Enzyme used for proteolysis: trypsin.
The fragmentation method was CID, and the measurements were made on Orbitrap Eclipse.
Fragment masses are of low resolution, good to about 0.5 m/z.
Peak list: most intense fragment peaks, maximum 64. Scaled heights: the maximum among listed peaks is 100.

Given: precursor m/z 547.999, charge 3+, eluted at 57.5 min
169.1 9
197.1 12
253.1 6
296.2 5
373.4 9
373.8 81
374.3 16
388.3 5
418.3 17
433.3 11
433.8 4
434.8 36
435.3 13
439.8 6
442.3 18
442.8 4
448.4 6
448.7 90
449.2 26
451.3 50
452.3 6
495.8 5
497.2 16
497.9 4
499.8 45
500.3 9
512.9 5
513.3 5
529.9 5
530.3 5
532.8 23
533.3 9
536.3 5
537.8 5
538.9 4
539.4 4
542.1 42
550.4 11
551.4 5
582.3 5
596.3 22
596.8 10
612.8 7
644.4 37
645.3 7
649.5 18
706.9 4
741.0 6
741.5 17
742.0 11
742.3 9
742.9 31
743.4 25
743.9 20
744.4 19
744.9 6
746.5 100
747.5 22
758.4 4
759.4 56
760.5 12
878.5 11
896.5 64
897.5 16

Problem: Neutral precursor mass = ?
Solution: A neutral mass of 1640.975 Da follows from (m/z − 1.00728) × 3.

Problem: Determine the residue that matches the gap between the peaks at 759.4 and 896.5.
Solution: Between the peaks lies a gap of 137.1, matching histidine (H), for which the residue mass is 137.1.

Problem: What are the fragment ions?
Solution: {"451.3": "y1", "550.4": "y2", "649.5": "y3", "746.5": "y4", "373.8": "y4^2", "442.3": "y5^2", "499.8": "y6^2", "612.8": "y8^2", "418.3": "b1", "644.4": "b3", "759.4": "b4", "896.5": "b5", "448.7": "b5^2", "497.2": "b6^2", "596.3": "b8^2", "433.3": "y1-H2O", "533.3": "y2-NH3", "878.5": "b5-H2O", "439.8": "b5-H2O^2", "537.8": "b7-H2O^2", "542.1": "precursor-H2O^3", "452.3": "y1 iso1", "551.4": "y2 iso1", "645.3": "b3 iso1", "747.5": "y4 iso1", "760.5": "b4 iso1", "897.5": "b5 iso1"}

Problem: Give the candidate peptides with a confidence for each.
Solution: [TMTpro]-LPEDHPVVK[TMTpro]
Conf.: confident, 99%
Other contenders: none in contention

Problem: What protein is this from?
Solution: Helix-turn-helix domain-containing protein (J4032_18320, A0ABY3WKS1), residues 238 to 246; it is shared, with other genes numbering 2.

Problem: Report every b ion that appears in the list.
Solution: b1, b3, b4, b5, b6 and b8.

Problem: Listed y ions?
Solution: y1, y2, y3, y4, y5, y6 and y8.

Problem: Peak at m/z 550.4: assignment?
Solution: That's y2 at m/z 550.4, in other words the last 2 residues (VK), charge 1+.